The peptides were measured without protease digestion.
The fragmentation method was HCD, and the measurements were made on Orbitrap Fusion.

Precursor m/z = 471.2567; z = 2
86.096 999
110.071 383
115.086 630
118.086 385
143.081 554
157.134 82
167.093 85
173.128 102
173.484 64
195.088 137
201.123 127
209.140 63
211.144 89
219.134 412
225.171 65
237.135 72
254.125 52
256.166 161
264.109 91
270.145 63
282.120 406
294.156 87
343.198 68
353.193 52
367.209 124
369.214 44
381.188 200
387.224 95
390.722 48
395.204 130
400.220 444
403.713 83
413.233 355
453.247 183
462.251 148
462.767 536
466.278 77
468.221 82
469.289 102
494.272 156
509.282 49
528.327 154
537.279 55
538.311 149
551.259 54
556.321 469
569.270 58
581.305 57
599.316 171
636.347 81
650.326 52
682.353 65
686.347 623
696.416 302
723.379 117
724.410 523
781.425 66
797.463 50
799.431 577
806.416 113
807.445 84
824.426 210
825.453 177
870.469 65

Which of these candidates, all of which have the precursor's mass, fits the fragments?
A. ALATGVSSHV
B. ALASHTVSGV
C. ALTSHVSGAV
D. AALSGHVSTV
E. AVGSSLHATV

D, peptide AALSGHVSTV.

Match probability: 0.99
Annotated peaks: 86.096: immonium L/I, 110.071: immonium H, 115.086: a2, 118.086: y1, 143.081: b2, 167.093: internal-GH-CO, 195.088: internal-GH, 201.123: y2-H2O, 209.140: internal-HV-CO, 219.134: y2, 237.135: internal-HV, 256.166: b3, 264.109: internal-SGH-H2O, 282.120: internal-SGH, 294.156: internal-GHV, 343.198: b4, 381.188: internal-SGHV, 387.224: y4-H2O, 395.204: internal-LSGH, 400.220: b5, 403.713: b9-H2O^2+, 462.251: prec-H2O^2+, 509.282: a6, 537.279: b6, 581.305: y6-H2O, 599.316: y6, 636.347: b7, 686.347: y7, 723.379: b8, 781.425: y8-H2O, 799.431: y8, 806.416: b9-H2O, 824.426: b9, 870.469: y9